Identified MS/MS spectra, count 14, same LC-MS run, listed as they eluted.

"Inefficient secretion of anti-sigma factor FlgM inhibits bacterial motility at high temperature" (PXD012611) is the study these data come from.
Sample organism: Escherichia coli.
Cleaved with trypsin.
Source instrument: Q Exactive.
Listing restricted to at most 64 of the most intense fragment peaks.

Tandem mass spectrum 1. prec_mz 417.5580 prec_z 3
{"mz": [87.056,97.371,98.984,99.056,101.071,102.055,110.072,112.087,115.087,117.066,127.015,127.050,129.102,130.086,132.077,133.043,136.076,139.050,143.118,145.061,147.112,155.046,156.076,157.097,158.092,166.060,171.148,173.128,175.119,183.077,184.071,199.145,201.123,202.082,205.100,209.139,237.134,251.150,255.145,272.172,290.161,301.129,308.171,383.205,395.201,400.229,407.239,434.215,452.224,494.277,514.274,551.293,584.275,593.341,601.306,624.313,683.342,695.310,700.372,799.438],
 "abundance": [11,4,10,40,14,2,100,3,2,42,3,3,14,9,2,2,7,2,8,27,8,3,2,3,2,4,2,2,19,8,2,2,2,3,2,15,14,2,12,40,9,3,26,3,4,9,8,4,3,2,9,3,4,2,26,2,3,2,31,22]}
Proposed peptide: GSGIHVVSNQPR - confident, 99%
Identified fragments:
ion	m/z
y1	175.12
y2	272.17
y3	400.23
y4	514.27
y5	601.31
y6	700.37
y7	799.44
b2	145.06
b3	202.08
b5	452.22
b6	551.29
y1-NH3	158.09
y2-NH3	255.15
y3-NH3	383.21
y5-NH3	584.28
y6-NH3	683.34
b2-H2O	127.05
b3-H2O	184.07
b5-H2O	434.22
a2	117.07
VV-CO internal	171.15
VV internal	199.15
HV-CO internal	209.14
HV internal	237.13
IH internal	251.15
GIH internal	308.17
SGIH internal	395.20
GIHV internal	407.24
immonium N	87.06
immonium Q	101.07
immonium H	110.07
immonium R-NH3	112.09

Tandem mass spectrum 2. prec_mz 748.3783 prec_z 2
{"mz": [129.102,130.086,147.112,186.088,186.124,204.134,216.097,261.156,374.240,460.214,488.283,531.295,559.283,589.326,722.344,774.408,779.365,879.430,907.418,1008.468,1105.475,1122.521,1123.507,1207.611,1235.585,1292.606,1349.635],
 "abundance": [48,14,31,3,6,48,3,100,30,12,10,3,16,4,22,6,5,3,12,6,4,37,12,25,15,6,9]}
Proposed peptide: RSSEVYGQTNIGGK - confident, 99%
Identified fragments:
ion	m/z
y1	147.11
y2	204.13
y3	261.16
y4	374.24
y5	488.28
y6	589.33
y8	774.41
b4	460.21
b5	559.28
b6	722.34
b7	779.37
b8	907.42
b9	1008.47
b10	1122.52
b11	1235.59
b12	1292.61
b13	1349.64
y1-H2O	129.10
y1-NH3	130.09
y2-H2O	186.12
b10-NH3	1105.48
a8	879.43
GQ internal	186.09
TN internal	216.10

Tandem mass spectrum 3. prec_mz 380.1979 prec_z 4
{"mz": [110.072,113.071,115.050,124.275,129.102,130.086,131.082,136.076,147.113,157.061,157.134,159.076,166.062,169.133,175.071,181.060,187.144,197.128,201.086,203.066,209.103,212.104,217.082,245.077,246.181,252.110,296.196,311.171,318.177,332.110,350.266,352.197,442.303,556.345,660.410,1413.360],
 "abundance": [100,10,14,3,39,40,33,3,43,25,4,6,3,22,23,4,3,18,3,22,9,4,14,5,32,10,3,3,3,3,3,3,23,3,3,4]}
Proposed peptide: ASDEAHTIHNPVVK - fairly confident, 90%
Identified fragments:
ion	m/z
y1	147.11
y2	246.18
y4	442.30
y5	556.35
b2	159.08
y1-H2O	129.10
y1-NH3	130.09
a2	131.08
PV-CO internal	169.13
SD-CO internal	175.07
PV internal	197.13
EA internal	201.09
SD internal	203.07
AH internal	209.10
NP internal	212.10
DE-CO internal	217.08
DE internal	245.08
HN internal	252.11
PVV internal	296.20
NPV internal	311.17
SDE internal	332.11
HTI internal	352.20
immonium H	110.07

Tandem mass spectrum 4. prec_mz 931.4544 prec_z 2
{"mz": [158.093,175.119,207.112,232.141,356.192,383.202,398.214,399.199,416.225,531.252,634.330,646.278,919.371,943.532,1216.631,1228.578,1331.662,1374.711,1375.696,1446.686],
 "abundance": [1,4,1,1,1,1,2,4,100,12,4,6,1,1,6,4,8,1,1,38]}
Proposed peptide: AYSGVRPLVASDDDPSGR - fairly confident, 90%
Identified fragments:
ion	m/z
y1	175.12
y2	232.14
y4	416.23
y5	531.25
y6	646.28
y9	919.37
y12	1228.58
b6	634.33
b9	943.53
b12	1216.63
b13	1331.66
b14	1446.69
y1-NH3	158.09
y4-H2O	398.21
y4-NH3	399.20
a2	207.11

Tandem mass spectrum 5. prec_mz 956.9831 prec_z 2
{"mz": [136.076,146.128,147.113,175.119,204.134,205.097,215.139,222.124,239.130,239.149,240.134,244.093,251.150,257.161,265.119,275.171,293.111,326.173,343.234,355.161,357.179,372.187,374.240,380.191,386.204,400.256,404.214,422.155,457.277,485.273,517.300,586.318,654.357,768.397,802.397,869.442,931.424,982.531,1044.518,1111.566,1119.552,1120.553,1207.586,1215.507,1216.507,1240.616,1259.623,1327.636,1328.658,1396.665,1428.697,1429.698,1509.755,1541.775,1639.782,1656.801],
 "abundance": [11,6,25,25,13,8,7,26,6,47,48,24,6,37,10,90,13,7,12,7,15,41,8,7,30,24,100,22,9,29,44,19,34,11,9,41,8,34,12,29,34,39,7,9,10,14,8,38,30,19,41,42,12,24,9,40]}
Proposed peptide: KQDLTSEEITNHIEAGK - confident, 99%
Identified fragments:
ion	m/z
y1	147.11
y2	204.13
y3	275.17
y4	404.21
y5	517.30
y6	654.36
y7	768.40
y8	869.44
y9	982.53
y10	1111.57
y11	1240.62
y12	1327.64
y13	1428.70
y14	1541.78
y15	1656.80
b2	257.16
b3	372.19
b4	485.27
b5	586.32
b7	802.40
b8	931.42
b9	1044.52
b11	1259.62
b12	1396.67
b13	1509.76
y4-H2O	386.20
y15-NH3	1639.78
b2-H2O	239.15
b2-NH3	240.13
b3-NH3	355.16
a4	457.28
LT internal	215.14
QD internal	244.09
HI internal	251.15
QDL internal	357.18
HIE internal	380.19
y13+i	1429.70

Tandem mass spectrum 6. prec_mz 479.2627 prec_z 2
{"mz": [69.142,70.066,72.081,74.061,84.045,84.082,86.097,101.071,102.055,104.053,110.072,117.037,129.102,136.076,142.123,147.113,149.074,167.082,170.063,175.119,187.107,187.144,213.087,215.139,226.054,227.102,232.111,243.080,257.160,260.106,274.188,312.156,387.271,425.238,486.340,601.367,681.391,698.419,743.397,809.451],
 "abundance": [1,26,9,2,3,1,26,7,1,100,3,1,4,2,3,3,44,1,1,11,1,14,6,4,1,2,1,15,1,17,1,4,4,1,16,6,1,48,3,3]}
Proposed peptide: MQPDVIVR - confident, 99%
Identified fragments:
ion	m/z
y1	175.12
y2	274.19
y3	387.27
y4	486.34
y5	601.37
y6	698.42
b2	260.11
y2-NH3	257.16
y6-NH3	681.39
y7-NH3	809.45
b2-NH3	243.08
a2	232.11
PD internal	213.09
PDV internal	312.16
PDVI internal	425.24
immonium P	70.07
immonium V	72.08
immonium Q-NH3	84.05
immonium L/I	86.10
immonium Q	101.07
immonium M	104.05

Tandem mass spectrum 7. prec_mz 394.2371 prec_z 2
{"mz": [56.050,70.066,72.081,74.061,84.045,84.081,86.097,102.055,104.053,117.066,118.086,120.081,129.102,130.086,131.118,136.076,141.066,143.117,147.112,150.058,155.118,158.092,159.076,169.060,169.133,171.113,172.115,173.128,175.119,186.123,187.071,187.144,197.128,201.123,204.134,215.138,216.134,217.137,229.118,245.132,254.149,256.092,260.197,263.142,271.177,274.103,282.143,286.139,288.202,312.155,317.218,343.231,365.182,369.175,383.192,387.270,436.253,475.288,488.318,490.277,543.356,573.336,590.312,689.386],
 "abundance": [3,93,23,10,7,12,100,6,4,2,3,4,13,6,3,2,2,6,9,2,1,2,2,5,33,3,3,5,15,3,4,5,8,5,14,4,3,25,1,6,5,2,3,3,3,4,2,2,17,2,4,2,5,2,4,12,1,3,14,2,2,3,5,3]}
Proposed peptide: EGLTVLR - confident, 98%
Identified fragments:
ion	m/z
y1	175.12
y2	288.20
y3	387.27
y4	488.32
b2	187.07
y1-NH3	158.09
y2-NH3	271.18
b2-H2O	169.06
b3-H2O	282.14
b4-H2O	383.19
a1	102.06
a2	159.08
immonium V	72.08
immonium T	74.06
immonium E-H2O	84.05
immonium L/I	86.10

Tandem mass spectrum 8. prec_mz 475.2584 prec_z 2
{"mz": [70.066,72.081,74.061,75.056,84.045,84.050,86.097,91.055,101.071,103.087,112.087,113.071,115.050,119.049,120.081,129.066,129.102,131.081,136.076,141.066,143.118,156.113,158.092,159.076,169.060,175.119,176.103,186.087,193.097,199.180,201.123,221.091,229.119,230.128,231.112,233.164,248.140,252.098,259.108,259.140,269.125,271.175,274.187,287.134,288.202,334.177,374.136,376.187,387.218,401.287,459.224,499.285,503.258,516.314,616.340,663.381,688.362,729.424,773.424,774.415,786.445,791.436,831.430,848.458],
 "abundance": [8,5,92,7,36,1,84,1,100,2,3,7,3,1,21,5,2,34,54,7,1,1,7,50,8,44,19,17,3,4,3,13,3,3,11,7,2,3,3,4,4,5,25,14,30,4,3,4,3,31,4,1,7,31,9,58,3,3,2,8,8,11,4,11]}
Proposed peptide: TGQFDIIR - confident, 99%
Identified fragments:
ion	m/z
y1	175.12
y2	288.20
y3	401.29
y4	516.31
y5	663.38
y6	791.44
y7	848.46
b2	159.08
b3	287.13
y1-NH3	158.09
y2-NH3	271.18
y4-NH3	499.29
y6-H2O	773.42
y6-NH3	774.42
y6-H2O^2	387.22
y7-NH3	831.43
b2-H2O	141.07
b3-H2O	269.13
a1	74.06
a2	131.08
a3	259.14
GQ internal	186.09
DI-CO internal	201.12
DI internal	229.12
FDI internal	376.19
immonium Q-NH3	84.05
immonium L/I	86.10
immonium Q	101.07
immonium R-NH3	112.09
immonium F	120.08

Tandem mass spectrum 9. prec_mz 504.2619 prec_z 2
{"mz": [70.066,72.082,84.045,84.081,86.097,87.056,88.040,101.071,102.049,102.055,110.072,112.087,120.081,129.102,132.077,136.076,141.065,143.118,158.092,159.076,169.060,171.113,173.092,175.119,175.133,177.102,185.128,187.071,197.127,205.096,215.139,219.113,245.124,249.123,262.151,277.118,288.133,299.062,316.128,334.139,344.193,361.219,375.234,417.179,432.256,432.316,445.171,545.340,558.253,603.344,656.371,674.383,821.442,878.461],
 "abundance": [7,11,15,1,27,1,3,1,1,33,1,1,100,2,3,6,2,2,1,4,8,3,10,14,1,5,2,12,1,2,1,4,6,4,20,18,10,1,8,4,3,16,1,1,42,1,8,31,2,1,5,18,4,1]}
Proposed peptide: EGFELAVSR - fairly confident, 90%
Identified fragments:
ion	m/z
y1	175.12
y2	262.15
y3	361.22
y4	432.26
y5	545.34
y6	674.38
b2	187.07
b3	334.14
y1-NH3	158.09
y2-NH3	245.12
y3-NH3	344.19
y6-H2O	656.37
b2-H2O	169.06
b3-H2O	316.13
b4-H2O	445.17
b5-H2O	558.25
a1	102.06
a2	159.08
AV-CO internal	143.12
AV internal	171.11
GF-CO internal	177.10
LA internal	185.13
GF internal	205.10
FE-CO internal	249.12
FE internal	277.12
immonium V	72.08
immonium E-H2O	84.05
immonium L/I	86.10
immonium R-NH3	112.09
immonium F	120.08

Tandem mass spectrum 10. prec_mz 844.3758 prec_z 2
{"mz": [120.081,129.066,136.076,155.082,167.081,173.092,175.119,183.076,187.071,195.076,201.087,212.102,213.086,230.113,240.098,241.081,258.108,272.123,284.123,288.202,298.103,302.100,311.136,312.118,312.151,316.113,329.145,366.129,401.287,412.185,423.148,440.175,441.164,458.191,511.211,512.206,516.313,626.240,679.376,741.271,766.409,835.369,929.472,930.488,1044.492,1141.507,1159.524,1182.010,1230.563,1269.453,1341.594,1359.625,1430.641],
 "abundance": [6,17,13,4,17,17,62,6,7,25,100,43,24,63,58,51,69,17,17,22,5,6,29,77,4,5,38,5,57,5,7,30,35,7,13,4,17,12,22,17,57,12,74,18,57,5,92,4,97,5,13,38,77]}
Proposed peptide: QEAEADDYSYDLLR - confident, 99%
Identified fragments:
ion	m/z
y1	175.12
y2	288.20
y3	401.29
y4	516.31
y5	679.38
y6	766.41
y7	929.47
y8	1044.49
y9	1159.52
y10	1230.56
y12	1430.64
b2	258.11
b3	329.15
b4	458.19
y9-H2O	1141.51
y11-H2O	1341.59
b2-H2O	240.10
b2-NH3	241.08
b3-H2O	311.14
b3-NH3	312.12
b4-H2O	440.18
b4-NH3	441.16
b5-H2O	511.21
b6-H2O	626.24
b7-H2O	741.27
b11-H2O	1269.45
a2	230.11
precursor-H2O^2	835.37
EA-CO internal	173.09
EA-H2O internal	183.08
AD internal	187.07
EA internal	201.09
AEA internal	272.12
EAD-H2O internal	298.10
ADD internal	302.10
EAD internal	316.11
DYS internal	366.13
immonium Y	136.08

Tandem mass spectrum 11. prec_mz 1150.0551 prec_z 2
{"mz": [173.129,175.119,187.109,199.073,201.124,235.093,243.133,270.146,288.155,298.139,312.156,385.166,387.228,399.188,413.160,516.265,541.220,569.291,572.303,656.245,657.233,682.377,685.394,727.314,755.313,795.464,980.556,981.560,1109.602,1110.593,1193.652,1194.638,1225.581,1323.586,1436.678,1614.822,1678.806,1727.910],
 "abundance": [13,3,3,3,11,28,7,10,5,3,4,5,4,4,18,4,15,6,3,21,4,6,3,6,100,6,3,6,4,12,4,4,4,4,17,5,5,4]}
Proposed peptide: SGMHQDVPKEDVIIESVTVSE - fairly confident, 90%
Identified fragments:
ion	m/z
y2	235.09
b4	413.16
b5	541.22
b6	656.25
b7	755.31
b12	1323.59
b13	1436.68
b15	1678.81
y5-H2O	516.27
a4	385.17
a7	727.31
VT-CO internal	173.13
SV internal	187.11
VT internal	201.12
IE internal	243.13
SVT-H2O internal	270.15
SVT internal	288.16
DVP internal	312.16
PKEDV internal	569.29
PKEDVI internal	682.38

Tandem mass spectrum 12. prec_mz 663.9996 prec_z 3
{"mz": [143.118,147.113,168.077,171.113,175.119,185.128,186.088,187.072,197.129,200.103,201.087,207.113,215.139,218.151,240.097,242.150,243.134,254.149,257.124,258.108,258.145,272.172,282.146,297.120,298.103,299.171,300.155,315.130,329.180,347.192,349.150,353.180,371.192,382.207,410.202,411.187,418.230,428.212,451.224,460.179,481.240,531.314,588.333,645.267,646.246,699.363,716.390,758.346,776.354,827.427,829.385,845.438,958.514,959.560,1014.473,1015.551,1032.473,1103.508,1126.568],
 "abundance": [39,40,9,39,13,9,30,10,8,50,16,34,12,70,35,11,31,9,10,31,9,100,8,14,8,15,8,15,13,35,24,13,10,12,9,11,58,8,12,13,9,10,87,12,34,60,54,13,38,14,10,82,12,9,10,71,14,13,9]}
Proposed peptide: QGYQEGLAQGLEQGLAEAK - confident, 99%
Identified fragments:
ion	m/z
y1	147.11
y2	218.15
y3	347.19
y4	418.23
y5	531.31
y6	588.33
y7	716.39
y8	845.44
y9	958.51
y10	1015.55
b2	186.09
b3	349.15
b7	776.35
b10	1032.47
y3-H2O	329.18
y7-NH3	699.36
y8-H2O	827.43
y11-NH3	1126.57
b2-H2O	168.08
b4-NH3	460.18
b6-H2O	645.27
b6-NH3	646.25
b7-H2O	758.35
b8-H2O	829.39
b10-H2O	1014.47
GL-CO internal	143.12
GL internal	171.11
LA internal	185.13
EG internal	187.07
AQ internal	200.10
AE internal	201.09
LE-CO internal	215.14
QE-H2O internal	240.10
GLA internal	242.15
LE internal	243.13
AQG internal	257.12
QE internal	258.11
EGL-H2O internal	282.15
QEG-H2O internal	297.12
QGL internal	299.17
EGL internal	300.16
QEG internal	315.13
LEQ-H2O internal	353.18
LEQ internal	371.19
QEGL internal	428.21

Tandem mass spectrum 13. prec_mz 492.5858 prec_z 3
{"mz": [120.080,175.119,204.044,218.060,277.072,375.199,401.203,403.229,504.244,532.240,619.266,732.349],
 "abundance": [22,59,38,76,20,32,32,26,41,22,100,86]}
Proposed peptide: MSEIAIVLDEAER - confident, 99%
Identified fragments:
ion	m/z
y1	175.12
y3	375.20
y4	504.24
y5	619.27
y6	732.35
b5	532.24
SEIA internal	401.20

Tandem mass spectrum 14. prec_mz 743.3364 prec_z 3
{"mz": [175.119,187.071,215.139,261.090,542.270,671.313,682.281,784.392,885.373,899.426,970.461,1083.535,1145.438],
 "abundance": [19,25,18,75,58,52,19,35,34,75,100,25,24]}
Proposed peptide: QQQENAGEMELADLEGFYR - fairly confident, 90%
Identified fragments:
ion	m/z
y1	175.12
y4	542.27
y5	671.31
y6	784.39
y7	899.43
y8	970.46
y9	1083.54
b8	885.37
b10	1145.44
b6-NH3	682.28
GE internal	187.07
EM internal	261.09